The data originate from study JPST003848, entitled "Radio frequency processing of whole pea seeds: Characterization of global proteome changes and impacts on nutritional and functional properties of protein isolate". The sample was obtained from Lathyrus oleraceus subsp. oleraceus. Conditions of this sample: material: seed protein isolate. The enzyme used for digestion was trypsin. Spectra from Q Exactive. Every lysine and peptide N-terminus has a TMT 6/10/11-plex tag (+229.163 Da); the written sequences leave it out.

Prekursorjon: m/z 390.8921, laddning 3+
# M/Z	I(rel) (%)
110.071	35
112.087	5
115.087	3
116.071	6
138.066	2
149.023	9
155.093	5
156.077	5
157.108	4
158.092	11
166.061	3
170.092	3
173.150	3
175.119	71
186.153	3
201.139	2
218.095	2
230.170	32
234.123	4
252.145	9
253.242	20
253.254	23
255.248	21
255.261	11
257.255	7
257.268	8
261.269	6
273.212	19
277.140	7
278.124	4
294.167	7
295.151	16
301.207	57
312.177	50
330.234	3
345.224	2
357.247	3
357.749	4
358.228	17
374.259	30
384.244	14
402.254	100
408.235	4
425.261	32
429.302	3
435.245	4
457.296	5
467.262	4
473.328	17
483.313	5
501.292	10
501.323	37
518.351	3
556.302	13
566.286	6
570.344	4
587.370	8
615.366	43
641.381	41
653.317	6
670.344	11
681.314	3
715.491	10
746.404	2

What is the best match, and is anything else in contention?
ATVNMLHR, 99%

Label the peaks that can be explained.
175.119 is y1, 312.177 is y2, 425.261 is y3, 556.302 is y4, 670.344 is y5, 301.207 is b1, 402.254 is b2, 501.323 is b3, 615.366 is b4, 746.404 is b5, 157.108 is y1-H2O, 158.092 is y1-NH3, 294.167 is y2-H2O, 295.151 is y2-NH3, 408.235 is y3-NH3, 653.317 is y5-NH3, 384.244 is b2-H2O, 483.313 is b3-H2O, 273.212 is a1, 374.259 is a2, 473.328 is a3, 587.370 is a4, 110.071 is Imm-H, 112.087 is Imm-R-NH3, 230.170 is whole tag

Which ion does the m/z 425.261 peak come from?
The peak at m/z 425.261 is the ion y3, which here means the last 3 residues (LHR), charge 1+.

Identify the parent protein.
60S ribosomal protein L7-4 (KIW84_013959, A0A9D5GYW1, Pisum sativum), residues 124 to 131.